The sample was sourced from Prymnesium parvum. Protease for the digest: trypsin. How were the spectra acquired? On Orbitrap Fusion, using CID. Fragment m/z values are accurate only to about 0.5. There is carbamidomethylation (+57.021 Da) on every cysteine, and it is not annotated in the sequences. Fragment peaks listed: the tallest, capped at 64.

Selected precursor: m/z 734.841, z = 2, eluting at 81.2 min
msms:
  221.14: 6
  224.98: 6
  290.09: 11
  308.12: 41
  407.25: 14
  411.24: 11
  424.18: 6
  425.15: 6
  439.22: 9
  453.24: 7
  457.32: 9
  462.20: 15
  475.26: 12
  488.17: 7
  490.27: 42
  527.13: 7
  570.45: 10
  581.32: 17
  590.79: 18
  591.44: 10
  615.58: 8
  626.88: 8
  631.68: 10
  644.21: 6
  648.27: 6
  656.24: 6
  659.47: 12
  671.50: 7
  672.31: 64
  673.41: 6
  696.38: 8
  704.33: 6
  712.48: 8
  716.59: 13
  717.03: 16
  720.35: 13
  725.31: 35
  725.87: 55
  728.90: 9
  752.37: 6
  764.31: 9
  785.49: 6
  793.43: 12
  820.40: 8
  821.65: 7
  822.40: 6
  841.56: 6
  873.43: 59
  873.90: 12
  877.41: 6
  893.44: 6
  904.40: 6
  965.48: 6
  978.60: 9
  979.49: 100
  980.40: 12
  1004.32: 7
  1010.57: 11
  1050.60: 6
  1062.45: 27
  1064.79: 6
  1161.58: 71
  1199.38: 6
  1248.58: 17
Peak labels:
221.14 → y2
308.12 → y3
407.25 → y4
979.49 → y9
1199.38 → y11
490.27 → b5
591.44 → b6
720.35 → b7
1062.45 → b10
1161.58 → b11
1248.58 → b12
290.09 → y3-H2O
488.17 → y5-H2O
462.20 → a5
725.87 → parent-H2O++
980.40 → y9 M+1
Proposed peptide: GIVGYTEDQVVSSD
Est. probability: 0.99
Modifications: none | Share of listed intensity explained: 45% | Cleavages seen: 7 of 13 | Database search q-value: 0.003 | Observed mass: 1467.667 Da | Termini: one end was not made by the enzyme | Order not shown by the fragments: G1-V3, G4-Y5, D8-V10, S13-D14